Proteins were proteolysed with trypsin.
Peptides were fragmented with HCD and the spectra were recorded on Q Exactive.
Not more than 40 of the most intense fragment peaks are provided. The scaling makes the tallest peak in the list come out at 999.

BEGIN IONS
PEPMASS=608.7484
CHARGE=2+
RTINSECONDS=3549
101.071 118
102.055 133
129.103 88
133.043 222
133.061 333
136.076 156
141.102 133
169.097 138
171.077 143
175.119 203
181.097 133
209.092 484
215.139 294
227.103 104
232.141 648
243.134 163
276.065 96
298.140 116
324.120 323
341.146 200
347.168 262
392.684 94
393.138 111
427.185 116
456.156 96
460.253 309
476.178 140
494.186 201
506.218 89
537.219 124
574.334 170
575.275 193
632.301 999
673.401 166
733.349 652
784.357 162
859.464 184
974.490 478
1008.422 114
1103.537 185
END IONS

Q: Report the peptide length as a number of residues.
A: Length: 11 residues.

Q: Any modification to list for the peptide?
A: Reportable modification: yes; cyclisation to pyroglutamate on the N-terminus and carbamidomethylation on C4.

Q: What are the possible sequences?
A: [Gln->pyro-Glu]-QPDC[Carbamidomethyl]TGDLDGR
Posterior probability: 99%

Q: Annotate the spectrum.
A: 632.301 [y6], 733.349 [y7], 232.141 [y2], 209.092 [b2], 324.120 [b3], 460.253 [y4], 347.168 [y3], 133.043 [Imm-C(cam)], 175.119 [y1], 575.275 [y5], 181.097 [a2], 101.071 [Imm-Q], 276.065 [DC[Carbamidomethyl] internal]
Probably co-isolated: IEDGEVQTVAR (2+, m/z 608.81): 243.134 [b2], 574.334 [y5], 673.401 [y6], 859.464 [y8], 974.490 [y9], 1103.537 [y10]